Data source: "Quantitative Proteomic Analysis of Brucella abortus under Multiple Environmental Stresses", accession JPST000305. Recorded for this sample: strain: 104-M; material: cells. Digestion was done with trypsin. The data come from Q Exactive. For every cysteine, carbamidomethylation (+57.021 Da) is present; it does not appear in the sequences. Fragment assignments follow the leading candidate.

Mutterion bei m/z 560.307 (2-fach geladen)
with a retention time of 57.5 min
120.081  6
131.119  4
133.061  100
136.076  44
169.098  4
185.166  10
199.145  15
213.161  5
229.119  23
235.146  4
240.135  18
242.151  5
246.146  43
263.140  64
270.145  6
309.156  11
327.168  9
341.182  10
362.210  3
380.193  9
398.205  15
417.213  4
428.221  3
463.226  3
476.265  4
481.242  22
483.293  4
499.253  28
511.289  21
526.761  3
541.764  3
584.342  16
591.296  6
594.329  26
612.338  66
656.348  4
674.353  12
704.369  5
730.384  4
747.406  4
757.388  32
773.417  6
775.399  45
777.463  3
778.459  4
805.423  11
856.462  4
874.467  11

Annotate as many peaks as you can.
133.061 is y1; 612.338 is b7; 263.140 is internal-YV; 775.399 is b8; 136.076 is immonium Y; 246.146 is y2; 757.388 is b8-H2O; 499.253 is b6; 594.329 is b7-H2O; 229.119 is y2-NH3; 481.242 is b6-H2O; 511.289 is internal-PAASAL; 240.135 is internal-PAA; 584.342 is a7; 398.205 is internal-PAASA; 874.467 is b9; 185.166 is internal-VL-CO; 341.182 is b4; 327.168 is internal-PAAS; 270.145 is b3; 242.151 is a3; 213.161 is internal-VL; 747.406 is a8; 856.462 is b9-H2O; 235.146 is internal-YV-CO; 169.098 is internal-PA; 428.221 is b5

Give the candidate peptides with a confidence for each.
TPAASALYVLN
ID confidence: firm

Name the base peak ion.
The peak at m/z 133.061 comes from y1, that is, the last residue (N), charge 1+.

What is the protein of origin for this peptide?
Ribonuclease E (rne, Q57DJ7), residues 571 to 581.

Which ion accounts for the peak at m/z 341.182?
mz=341.182; ion=b4; description=the first 4 residues (TPAA), charge 1+